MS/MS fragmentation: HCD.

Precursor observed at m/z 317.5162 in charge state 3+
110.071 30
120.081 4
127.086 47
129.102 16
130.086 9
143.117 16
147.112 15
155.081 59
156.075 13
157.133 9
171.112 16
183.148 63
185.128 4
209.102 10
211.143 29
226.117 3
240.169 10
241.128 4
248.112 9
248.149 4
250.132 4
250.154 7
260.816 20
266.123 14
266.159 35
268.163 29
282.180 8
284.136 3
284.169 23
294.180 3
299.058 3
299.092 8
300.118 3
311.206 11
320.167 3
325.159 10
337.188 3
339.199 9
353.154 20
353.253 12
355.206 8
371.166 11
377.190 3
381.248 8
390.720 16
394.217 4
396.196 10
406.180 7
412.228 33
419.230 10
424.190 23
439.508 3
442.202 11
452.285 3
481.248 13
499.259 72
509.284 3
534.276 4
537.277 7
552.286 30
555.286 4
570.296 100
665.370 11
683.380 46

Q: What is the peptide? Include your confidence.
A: LGPLASGAHK
Est. probability: 99%

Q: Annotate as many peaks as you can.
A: y1+ (147.112) | y2+ (284.169) | y3+ (355.206) | y4+ (412.228) | y5+ (499.259) | y5++ (250.132) | y6+ (570.296) | y7+ (683.380) | y8++ (390.720) | y8+++ (260.816) | y9++ (419.230) | b2+ (171.112) | b3+ (268.163) | b4+ (381.248) | b5+ (452.285) | y1-H2O+ (129.102) | y1-NH3+ (130.086) | y2-H2O+ (266.159) | y4-H2O+ (394.217) | y5-H2O+ (481.248) | y5-H2O++ (241.128) | y6-H2O+ (552.286) | y7-H2O+ (665.370) | b3-H2O+ (250.154) | a2+ (143.117) | a3+ (240.169) | a4+ (353.253) | internal GP-CO (127.086) | internal GP (155.081) | internal LA-CO (157.133) | internal PL-CO (183.148) | internal LA (185.128) | internal AH (209.102) | internal PL (211.143) | internal GAH (266.123) | internal PLA (282.180) | internal GPLA (339.199) | internal SGAH (353.154) | imm(H) (110.071)